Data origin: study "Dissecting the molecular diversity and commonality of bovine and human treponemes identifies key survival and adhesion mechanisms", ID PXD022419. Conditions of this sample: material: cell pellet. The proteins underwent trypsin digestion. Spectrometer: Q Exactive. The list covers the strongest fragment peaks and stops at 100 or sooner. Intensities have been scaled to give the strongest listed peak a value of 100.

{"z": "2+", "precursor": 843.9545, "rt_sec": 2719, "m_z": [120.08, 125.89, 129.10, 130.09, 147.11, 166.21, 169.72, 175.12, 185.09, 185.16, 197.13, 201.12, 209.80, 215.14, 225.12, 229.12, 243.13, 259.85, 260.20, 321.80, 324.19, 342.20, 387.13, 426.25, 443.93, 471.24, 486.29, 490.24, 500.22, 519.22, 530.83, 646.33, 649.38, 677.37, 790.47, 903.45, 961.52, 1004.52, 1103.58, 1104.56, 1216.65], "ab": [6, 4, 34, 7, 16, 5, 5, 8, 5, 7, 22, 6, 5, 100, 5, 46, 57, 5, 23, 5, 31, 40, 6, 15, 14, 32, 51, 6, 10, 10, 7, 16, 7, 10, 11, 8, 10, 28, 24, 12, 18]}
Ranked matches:
  EIVEIVTEKC(+57.02)PEIK	near certain, 99%
Modifications: carbamidomethylation on C10
Chemical formula: C74H127N17O25S
Precursor error: +2.1 ppm
Bond coverage: 10 of 13
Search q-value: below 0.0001
Measured neutral mass: 1685.894 Da
Ions assigned:
215.14 a2
243.13 b2
486.29 y4
229.12 VE internal
342.20 b3
129.10 y1-H2O
471.24 b4
324.19 b3-H2O
1004.52 y8
1103.58 y9
260.20 y2
147.11 y1
646.33 y5
500.22 C(+57.02)PEI internal
519.22 TEKC(+57.02) internal
903.45 y7
130.09 y1-NH3
387.13 C(+57.02)PE internal
201.12 VT internal
225.12 b2-H2O